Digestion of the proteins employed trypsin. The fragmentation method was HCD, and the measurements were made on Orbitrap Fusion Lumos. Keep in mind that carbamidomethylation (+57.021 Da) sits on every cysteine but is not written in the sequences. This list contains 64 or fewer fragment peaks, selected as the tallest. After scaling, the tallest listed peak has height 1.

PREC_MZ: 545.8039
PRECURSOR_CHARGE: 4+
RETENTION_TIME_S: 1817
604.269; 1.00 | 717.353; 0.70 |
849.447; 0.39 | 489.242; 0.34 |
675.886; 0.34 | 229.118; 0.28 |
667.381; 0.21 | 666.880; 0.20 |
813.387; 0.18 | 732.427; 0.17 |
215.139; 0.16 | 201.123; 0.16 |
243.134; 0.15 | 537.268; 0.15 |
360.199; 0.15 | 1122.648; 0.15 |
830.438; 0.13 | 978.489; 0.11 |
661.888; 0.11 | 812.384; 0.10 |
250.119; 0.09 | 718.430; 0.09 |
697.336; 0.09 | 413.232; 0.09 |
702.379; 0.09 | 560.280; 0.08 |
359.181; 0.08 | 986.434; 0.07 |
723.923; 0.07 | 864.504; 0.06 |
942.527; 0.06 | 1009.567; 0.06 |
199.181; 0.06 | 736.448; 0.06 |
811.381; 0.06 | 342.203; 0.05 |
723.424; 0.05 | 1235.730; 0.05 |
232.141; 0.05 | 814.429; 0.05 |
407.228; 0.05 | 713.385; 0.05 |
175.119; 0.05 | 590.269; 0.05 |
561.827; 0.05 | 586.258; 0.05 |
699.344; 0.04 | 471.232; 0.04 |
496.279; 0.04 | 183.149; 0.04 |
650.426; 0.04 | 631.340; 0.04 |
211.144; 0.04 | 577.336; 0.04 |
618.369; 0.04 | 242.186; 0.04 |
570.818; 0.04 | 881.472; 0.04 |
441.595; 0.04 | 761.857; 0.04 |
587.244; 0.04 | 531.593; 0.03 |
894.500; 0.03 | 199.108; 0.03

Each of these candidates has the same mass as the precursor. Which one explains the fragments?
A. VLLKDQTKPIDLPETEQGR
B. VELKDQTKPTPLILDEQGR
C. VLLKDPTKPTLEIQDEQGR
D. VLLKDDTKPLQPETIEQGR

B - VELKDQTKPTPLILDEQGR. Per candidate, the matched b and y ions number 4 for A, 17 for B, 5 for C and 4 for D.

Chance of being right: 99%
Peak assignments:
m/z 175.119: y1+ +R
m/z 232.141: y2+ +G
m/z 360.199: y3+ +Q
m/z 489.242: y4+ +E
m/z 604.269: y5+ +D
m/z 717.353: y6+ +L
m/z 359.181: y6++
m/z 830.438: y7+ +I
m/z 229.118: b2+ +VE
m/z 342.203: b3+ +L
m/z 713.385: b6+ +KDQ
m/z 814.429: b7+ +T
m/z 942.527: b8+ +K
m/z 570.818: b10++ +PT
m/z 413.232: b11+++ +P
m/z 675.886: b12++ +L
m/z 732.427: b13++ +I
m/z 471.232: y4-H2O+
m/z 586.258: y5-H2O+
m/z 587.244: y5-NH3+
m/z 699.344: y6-H2O+
m/z 666.880: b12-H2O++
m/z 723.424: b13-H2O++
m/z 201.123: a2+
m/z 183.149: int(PL-CO)
m/z 199.108: int(PT)
m/z 211.144: int(PL)
m/z 215.139: int(EL-CO)
m/z 242.186: int(LK)
m/z 243.134: int(EL)
m/z 667.381: b12-H2O++ isotope
m/z 723.923: b13-H2O++ isotope